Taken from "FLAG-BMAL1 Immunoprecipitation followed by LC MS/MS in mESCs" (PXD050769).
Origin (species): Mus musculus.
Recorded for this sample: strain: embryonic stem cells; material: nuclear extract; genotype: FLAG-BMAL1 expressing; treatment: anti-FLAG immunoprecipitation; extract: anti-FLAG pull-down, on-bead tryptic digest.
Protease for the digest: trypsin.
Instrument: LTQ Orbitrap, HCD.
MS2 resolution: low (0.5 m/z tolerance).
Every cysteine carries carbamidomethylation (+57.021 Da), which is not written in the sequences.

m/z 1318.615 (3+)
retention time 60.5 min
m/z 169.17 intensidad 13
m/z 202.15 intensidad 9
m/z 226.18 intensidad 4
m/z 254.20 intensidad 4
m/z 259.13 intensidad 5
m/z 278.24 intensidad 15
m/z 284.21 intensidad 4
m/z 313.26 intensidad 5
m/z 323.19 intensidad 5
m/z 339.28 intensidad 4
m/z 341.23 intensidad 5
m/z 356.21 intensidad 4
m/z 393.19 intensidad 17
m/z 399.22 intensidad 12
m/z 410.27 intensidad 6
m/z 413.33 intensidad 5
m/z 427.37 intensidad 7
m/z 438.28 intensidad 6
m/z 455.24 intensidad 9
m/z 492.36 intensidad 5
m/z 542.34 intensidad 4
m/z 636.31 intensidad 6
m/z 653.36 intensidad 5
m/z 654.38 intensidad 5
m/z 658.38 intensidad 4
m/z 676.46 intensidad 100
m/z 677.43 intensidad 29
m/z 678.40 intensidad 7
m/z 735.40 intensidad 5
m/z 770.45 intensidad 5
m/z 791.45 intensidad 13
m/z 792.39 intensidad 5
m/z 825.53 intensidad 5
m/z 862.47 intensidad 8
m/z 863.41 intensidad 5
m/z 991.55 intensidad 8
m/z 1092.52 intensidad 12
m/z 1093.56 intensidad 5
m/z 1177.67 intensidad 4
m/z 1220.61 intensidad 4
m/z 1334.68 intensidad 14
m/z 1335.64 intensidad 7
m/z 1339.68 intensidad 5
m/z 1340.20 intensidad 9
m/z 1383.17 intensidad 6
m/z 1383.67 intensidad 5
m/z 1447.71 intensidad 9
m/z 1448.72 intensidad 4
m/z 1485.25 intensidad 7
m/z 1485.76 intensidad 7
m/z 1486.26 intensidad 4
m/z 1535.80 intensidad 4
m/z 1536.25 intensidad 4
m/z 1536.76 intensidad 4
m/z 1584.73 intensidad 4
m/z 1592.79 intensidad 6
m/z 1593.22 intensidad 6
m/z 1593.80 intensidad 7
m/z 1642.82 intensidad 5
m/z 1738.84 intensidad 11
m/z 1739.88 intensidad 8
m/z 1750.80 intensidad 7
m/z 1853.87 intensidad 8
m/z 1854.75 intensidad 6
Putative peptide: NSGPVSEVNTGFSPEVKEELN[Deamidated]GSFLNQTEADPSVDMK
Reliability: probable, 90%
Modifications: deamidation on N21
Elemental formula: C168H261N43O65S
Monoisotopic mass: 3952.8160 Da
Explained intensity: 70%
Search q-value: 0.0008
Residues whose order the peaks leave open: N1-S2, E7-V8, G11-F12, P14-L20, G22-F24, P32-S33, M36-K37
Explained peaks: y6 (676.46), y6 iso1 (677.43), y3 (393.19), y2 (278.24), y12 (1334.68), y7 (791.45), y10 (1092.52), y16 (1738.84), b2 (202.15), b5 (455.24), y13 (1447.71), y8 (862.47), y16 iso1 (1739.88), y17 (1853.87), y9 (991.55), y12 iso1 (1335.64), y27(2+) (1485.25), y17 iso1 (1854.75), y29(2+) (1592.79), b5-NH3 (438.28), y25(2+) (1383.17), b3 (259.13), y10 iso1 (1093.56), b7-NH3 (654.38), b7-H2O (653.36), y4 (492.36), y24(2+) (1339.68), b8 (770.45), y8 iso1 (863.41), y7 iso1 (792.39), y6-H2O (658.38), y11 (1220.61), y28(2+) (1535.80), b6 (542.34), y13 iso1 (1448.72), b4 (356.21)